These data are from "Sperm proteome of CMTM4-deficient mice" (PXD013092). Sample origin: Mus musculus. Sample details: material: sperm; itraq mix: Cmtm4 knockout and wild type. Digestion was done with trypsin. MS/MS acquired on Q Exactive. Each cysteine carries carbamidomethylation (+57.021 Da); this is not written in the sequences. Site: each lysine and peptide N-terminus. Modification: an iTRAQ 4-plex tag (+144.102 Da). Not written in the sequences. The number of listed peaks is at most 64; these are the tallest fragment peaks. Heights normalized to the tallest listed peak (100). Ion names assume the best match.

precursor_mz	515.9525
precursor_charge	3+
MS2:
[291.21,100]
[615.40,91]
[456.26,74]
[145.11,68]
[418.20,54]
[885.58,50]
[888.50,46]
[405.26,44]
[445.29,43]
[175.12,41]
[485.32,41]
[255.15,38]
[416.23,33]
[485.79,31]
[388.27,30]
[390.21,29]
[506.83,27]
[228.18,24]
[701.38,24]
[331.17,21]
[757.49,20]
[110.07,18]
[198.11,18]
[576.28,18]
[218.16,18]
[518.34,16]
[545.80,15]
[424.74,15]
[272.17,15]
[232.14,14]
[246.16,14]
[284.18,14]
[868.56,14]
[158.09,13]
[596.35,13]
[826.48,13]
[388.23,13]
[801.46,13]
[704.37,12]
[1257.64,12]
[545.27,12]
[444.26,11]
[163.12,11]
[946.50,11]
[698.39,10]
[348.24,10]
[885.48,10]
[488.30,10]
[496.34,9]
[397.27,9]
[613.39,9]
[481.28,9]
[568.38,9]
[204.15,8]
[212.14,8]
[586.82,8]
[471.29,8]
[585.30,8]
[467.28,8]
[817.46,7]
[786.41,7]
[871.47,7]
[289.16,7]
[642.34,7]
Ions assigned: y4 456.26 | tag ion 145.11 | y1 175.12 | y2-17 255.15 | b5-17(2+) 416.23 | y7(2+) 485.79 | b4 576.28 | a1 218.16 | b7(2+) 545.80 | b5(2+) 424.74 | y2 272.17 | b1 246.16 | y1-17 158.09 | y6 698.39 | b6(2+) 481.28 | y9(2+) 586.82 | y5 585.30 | y10-17(2+) 642.34
Peptide: TQSDKLEPSPR
Probability: 0.99
PTMs: only the fixed ones
Chemical formula: C60[13C]6H112N18[15N]2O22
Calculated monoisotopic mass: 1544.8402 Da
Explained intensity: 31%
Cleavages seen: 8 of 10
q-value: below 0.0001
Protein's organism: Mus musculus
Neutral mass: 1544.836 Da
Stretches of unproven order: S3-D4, P8-S9